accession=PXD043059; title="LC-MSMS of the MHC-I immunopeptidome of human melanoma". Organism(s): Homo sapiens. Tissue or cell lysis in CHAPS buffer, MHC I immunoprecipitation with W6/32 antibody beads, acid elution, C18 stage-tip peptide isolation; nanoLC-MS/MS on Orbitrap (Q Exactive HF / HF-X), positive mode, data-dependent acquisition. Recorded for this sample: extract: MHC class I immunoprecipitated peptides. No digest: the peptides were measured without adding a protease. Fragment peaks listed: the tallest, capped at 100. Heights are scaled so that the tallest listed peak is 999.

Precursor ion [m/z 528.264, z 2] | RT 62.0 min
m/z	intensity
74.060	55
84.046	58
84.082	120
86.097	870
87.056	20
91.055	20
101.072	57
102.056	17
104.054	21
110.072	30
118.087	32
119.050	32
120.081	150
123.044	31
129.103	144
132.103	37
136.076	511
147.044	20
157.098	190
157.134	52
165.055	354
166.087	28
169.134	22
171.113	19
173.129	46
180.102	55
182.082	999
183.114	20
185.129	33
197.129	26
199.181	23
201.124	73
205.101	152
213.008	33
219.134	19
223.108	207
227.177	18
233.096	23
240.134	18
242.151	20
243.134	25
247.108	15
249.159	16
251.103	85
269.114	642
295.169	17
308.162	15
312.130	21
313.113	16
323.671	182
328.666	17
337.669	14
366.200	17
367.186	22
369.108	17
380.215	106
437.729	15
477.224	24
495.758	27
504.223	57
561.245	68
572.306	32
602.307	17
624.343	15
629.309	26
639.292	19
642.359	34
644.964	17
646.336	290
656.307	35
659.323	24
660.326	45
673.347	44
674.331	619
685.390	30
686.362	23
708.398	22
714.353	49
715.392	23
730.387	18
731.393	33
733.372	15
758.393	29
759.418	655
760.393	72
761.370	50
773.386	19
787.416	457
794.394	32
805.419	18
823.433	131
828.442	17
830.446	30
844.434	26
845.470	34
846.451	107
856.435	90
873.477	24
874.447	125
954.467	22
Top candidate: TMDRGLISY, probability 0.99
Theoretical neutral mass: 1054.5117 Da
Share of listed intensity explained: 66%
Bonds covered: 7 of 8
Organism: Homo sapiens
Order not fixed by the main ion series: D3-R4
Fragment ions:
m/z 74.060: a1
m/z 86.097: imm. L/I
m/z 104.054: imm. M
m/z 136.076: imm. Y
m/z 171.113: int GL
m/z 173.129: int IS-CO
m/z 182.082: y1
m/z 183.114: int IS-H2O
m/z 199.181: int LI-CO
m/z 201.124: int IS
m/z 205.101: a2
m/z 227.177: int LI
m/z 233.096: b2
m/z 251.103: y2-H2O
m/z 269.114: y2
m/z 328.666: b6-H2O++
m/z 337.669: b6++
m/z 437.729: b8++
m/z 504.223: b4
m/z 561.245: b5
m/z 646.336: a6
m/z 674.331: b6
m/z 759.418: a7
m/z 787.416: b7
m/z 805.419: y7-H2O
m/z 823.433: y7
m/z 846.451: a8
m/z 856.435: b8-H2O
m/z 874.447: b8
m/z 954.467: y8